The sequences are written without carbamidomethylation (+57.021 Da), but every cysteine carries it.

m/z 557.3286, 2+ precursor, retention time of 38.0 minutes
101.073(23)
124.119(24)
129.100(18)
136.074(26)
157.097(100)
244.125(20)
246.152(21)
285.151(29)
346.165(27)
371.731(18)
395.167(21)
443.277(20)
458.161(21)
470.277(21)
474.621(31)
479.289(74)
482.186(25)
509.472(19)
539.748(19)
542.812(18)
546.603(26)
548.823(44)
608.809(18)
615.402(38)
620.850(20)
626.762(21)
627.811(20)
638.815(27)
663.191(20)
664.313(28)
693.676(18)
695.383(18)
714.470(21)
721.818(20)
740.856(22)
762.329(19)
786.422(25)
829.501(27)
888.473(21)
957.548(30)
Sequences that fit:
1. GVQDVLEILK - 90%
Modified residues: none
Molecular formula: C50H88N12O16
Calculated monoisotopic mass: 1112.6441 Da
Mass error: -1.3 ppm
Explained intensity: 38%
Backbone bonds with an ion: 4 of 9
From protein: 2-Hydroxyacid oxidase 1 (HAO1, Q9UJM8)
Residues: 328-337
Organism: Homo sapiens
Observed mass: 1112.643 Da
Stretches of unproven order: G1-V2, L6-K10
Peaks accounted for: 129.10: a2; 157.10: b2; 285.15: b3; 470.28: y8-H2O++; 479.29: y8++; 548.82: parent-NH3++; 615.40: y5; 714.47: y6; 829.50: y7; 957.55: y8

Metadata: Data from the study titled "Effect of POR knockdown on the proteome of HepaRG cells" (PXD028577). This one is from Homo sapiens. Peptides were generated by digestion with trypsin. What were the spectra measured on? 6550 iFunnel Q-TOF LC/MS.